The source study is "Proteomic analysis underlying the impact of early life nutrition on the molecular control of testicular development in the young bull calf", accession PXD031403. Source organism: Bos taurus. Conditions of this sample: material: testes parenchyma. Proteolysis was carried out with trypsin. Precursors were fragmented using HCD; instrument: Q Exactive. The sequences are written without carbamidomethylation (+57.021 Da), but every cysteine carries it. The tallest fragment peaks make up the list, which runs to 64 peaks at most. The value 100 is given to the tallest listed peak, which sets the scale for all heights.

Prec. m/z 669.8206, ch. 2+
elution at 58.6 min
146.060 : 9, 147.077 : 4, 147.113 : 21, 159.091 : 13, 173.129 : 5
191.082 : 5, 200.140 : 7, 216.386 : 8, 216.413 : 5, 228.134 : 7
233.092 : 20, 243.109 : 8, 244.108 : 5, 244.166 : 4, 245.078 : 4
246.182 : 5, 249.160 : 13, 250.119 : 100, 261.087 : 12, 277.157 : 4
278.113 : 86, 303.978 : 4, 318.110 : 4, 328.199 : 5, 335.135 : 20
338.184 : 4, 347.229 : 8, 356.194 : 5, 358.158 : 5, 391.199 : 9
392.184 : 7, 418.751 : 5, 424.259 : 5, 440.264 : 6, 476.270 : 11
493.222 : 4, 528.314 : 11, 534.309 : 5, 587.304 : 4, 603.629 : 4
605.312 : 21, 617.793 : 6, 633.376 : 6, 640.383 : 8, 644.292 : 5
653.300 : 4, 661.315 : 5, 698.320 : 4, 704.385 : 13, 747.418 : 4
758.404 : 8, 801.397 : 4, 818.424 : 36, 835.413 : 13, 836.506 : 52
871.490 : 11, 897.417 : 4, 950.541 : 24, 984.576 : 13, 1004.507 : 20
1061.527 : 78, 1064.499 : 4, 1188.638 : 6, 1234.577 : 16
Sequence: NYGWNVEETVK (confident, 99%)
Modified residues: none | Molecular formula: C60H87N15O20 | Matched intensity: 55% | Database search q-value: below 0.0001 | Protein match: Thioredoxin reductase 1, cytoplasmic (TXNRD1, O62768) | Species: Bos taurus | Observed mass: 1337.627 Da
Assigned peaks:
146.060 : 9 = n/a, 147.077 : 4 = n/a, 147.113 : 21 = y1, 159.091 : 13 = imm(W), 173.129 : 5 = n/a
191.082 : 5 = n/a, 200.140 : 7 = n/a, 216.386 : 8 = n/a, 216.413 : 5 = n/a, 228.134 : 7 = n/a
233.092 : 20 = n/a, 243.109 : 8 = n/a, 244.108 : 5 = internal GW, 244.166 : 4 = n/a, 245.078 : 4 = n/a
246.182 : 5 = y2, 249.160 : 13 = n/a, 250.119 : 100 = a2, 261.087 : 12 = b2-17, 277.157 : 4 = n/a
278.113 : 86 = b2, 303.978 : 4 = n/a, 318.110 : 4 = b3-17, 328.199 : 5 = n/a, 335.135 : 20 = b3
338.184 : 4 = n/a, 347.229 : 8 = y3, 356.194 : 5 = n/a, 358.158 : 5 = n/a, 391.199 : 9 = n/a
392.184 : 7 = n/a, 418.751 : 5 = n/a, 424.259 : 5 = n/a, 440.264 : 6 = n/a, 476.270 : 11 = y4
493.222 : 4 = n/a, 528.314 : 11 = n/a, 534.309 : 5 = n/a, 587.304 : 4 = y5-18, 603.629 : 4 = n/a
605.312 : 21 = y5, 617.793 : 6 = n/a, 633.376 : 6 = n/a, 640.383 : 8 = n/a, 644.292 : 5 = n/a
653.300 : 4 = n/a, 661.315 : 5 = n/a, 698.320 : 4 = n/a, 704.385 : 13 = y6, 747.418 : 4 = n/a
758.404 : 8 = n/a, 801.397 : 4 = y7-17, 818.424 : 36 = y7, 835.413 : 13 = n/a, 836.506 : 52 = n/a
871.490 : 11 = n/a, 897.417 : 4 = n/a, 950.541 : 24 = n/a, 984.576 : 13 = n/a, 1004.507 : 20 = y8
1061.527 : 78 = y9, 1064.499 : 4 = n/a, 1188.638 : 6 = n/a, 1234.577 : 16 = n/a